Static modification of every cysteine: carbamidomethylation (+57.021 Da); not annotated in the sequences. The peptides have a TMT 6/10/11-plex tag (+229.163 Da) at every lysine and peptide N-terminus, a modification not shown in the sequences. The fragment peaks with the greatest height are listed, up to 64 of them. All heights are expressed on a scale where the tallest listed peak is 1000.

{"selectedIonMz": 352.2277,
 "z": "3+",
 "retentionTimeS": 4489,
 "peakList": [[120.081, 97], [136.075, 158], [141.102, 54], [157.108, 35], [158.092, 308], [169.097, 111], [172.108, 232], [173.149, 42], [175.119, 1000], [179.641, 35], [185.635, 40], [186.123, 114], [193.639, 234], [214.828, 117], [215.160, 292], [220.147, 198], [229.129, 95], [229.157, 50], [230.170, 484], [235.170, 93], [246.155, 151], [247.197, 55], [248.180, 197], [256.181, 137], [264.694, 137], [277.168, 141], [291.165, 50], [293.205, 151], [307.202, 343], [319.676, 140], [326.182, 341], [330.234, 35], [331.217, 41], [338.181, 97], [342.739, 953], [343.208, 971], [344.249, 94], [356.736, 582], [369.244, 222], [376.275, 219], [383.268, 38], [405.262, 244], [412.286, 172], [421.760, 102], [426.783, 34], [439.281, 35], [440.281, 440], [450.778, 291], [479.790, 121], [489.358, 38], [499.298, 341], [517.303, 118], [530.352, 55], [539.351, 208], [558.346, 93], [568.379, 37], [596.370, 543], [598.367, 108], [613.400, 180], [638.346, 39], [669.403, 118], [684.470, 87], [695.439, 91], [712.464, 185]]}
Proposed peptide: RAVNLPR
Certainty: fairly confident
Not ruled out: none in contention
PTMs: only the fixed ones | Molecular formula: C43[13C]4H84N15[15N]O11 | Precursor mass error: +0.3 ppm | Share of listed intensity explained: 26% | Bond coverage: 4 of 6 | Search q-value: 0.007 | Neutral mass: 1053.661 Da | Stretches of unproven order: N4-P6
Fragment matches: 157.108 is y1-H2O | 158.092 is y1-NH3 | 175.119 is y1 | 193.639 is b1 2+ | 229.157 is b2 2+ | 230.170 is intact tag | 440.281 is b2-NH3 | 499.298 is y4 | 539.351 is b3-NH3 | 598.367 is y5 | 669.403 is y6

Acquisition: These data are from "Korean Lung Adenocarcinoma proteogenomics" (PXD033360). Sample origin: Homo sapiens. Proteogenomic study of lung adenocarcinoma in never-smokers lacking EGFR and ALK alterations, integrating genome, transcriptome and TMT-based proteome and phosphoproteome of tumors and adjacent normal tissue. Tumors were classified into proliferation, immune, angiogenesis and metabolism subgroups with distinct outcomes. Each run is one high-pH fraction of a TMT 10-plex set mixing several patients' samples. Proteolysis was carried out with trypsin. The instrument was Q Exactive, and the fragmentation method was HCD.